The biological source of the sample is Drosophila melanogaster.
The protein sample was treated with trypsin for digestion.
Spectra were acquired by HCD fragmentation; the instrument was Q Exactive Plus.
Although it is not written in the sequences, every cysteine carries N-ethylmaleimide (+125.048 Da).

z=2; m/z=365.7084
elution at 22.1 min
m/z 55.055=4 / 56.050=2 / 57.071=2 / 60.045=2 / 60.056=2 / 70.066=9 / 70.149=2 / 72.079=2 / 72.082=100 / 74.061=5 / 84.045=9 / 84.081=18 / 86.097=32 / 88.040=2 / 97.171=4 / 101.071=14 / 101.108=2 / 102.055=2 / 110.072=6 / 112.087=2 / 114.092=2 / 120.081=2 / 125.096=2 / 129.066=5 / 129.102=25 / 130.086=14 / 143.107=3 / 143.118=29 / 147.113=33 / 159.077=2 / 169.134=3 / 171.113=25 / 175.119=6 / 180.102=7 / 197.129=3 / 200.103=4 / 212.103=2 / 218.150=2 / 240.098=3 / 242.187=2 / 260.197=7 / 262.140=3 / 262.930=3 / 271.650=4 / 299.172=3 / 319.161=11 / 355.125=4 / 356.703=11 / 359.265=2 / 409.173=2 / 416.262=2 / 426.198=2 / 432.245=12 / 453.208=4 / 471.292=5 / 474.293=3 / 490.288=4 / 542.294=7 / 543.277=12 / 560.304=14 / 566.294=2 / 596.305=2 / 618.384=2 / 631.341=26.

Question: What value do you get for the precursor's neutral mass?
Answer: Taking the proton mass 1.00728 off the m/z and then multiplying by 2 gives 729.402 Da.

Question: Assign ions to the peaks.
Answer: y1 +K = 147.113; y2 +D = 262.140; y3 +G = 319.161; y4 +L = 432.245; y5 +Q = 560.304; y6 +A = 631.341; b2 +VA = 171.113; b3 +Q = 299.172; y1-H2O = 129.102; y1-NH3 = 130.086; y5-H2O = 542.294; y5-NH3 = 543.277; y5-H2O++ = 271.650; b6-H2O = 566.294; a2 = 143.118; parent-H2O++ = 356.703; internal AQ = 200.103; imm(V) = 72.082; imm(Q-NH3) = 84.045; imm(K-NH3) = 84.081; imm(L/I) = 86.097; imm(D) = 88.040; imm(Q) = 101.071; imm(K) = 101.108

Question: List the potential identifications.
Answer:
1. VAQLGDK (prob. 99%)

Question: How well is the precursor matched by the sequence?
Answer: Using the theoretical m/z of 365.7083, one obtains an error of +0.2 ppm.